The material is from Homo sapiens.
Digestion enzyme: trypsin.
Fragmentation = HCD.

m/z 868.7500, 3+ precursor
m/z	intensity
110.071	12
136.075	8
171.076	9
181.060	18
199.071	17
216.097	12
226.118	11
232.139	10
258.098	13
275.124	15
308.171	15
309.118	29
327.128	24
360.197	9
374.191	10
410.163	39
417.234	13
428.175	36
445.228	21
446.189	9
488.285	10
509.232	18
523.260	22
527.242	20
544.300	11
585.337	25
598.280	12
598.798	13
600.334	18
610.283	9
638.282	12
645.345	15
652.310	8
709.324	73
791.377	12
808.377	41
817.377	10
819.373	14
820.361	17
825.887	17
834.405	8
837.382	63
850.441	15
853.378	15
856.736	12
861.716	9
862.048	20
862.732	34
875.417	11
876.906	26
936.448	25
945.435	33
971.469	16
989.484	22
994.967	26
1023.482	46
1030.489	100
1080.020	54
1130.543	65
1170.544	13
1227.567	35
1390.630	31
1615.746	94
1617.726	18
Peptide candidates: {"[Acetyl]-SSQTVAVHHPQYGFSVQGEYQGR": 0.90}
Elemental formula: C114H166N34O37; Calculated monoisotopic mass: 2603.2153 Da; Precursor mass error: +4.9 ppm; Share of listed intensity explained: 77%; Bond coverage: 18 of 22; Organism: Homo sapiens; Residues whose order the peaks leave open: S1-Q3, P10-Q11, G22-R23
Peak identities:
m/z 110.07: immonium H
m/z 136.08: immonium Y
m/z 199.07: b2-H2O
m/z 216.10: internal SQ
m/z 226.12: internal PQ
m/z 232.14: y2
m/z 275.12: internal HH
m/z 308.17: internal AVH
m/z 327.13: b3-H2O
m/z 360.20: y3
m/z 374.19: internal VHH
m/z 428.18: b4-H2O
m/z 445.23: internal AVHH
m/z 446.19: b4
m/z 523.26: y4
m/z 527.24: b5-H2O
m/z 598.28: b6-H2O
m/z 598.80: b11-H2O++
m/z 652.31: y5
m/z 709.32: y6
m/z 791.38: b14++
m/z 808.38: y14++
m/z 819.37: y7-H2O
m/z 820.36: y7-NH3
m/z 825.89: b15-H2O++
m/z 834.41: b8-H2O
m/z 837.38: y7
m/z 862.73: prec-H2O+++
m/z 875.42: b16-H2O++
m/z 876.91: y15++
m/z 936.45: y8
m/z 945.44: y16++
m/z 971.47: b9-H2O
m/z 989.48: b9
m/z 994.97: y17++
m/z 1023.48: y9
m/z 1030.49: y18++
m/z 1080.02: y19++
m/z 1130.54: y20++
m/z 1170.54: y10
m/z 1227.57: y11
m/z 1390.63: y12
m/z 1615.75: y14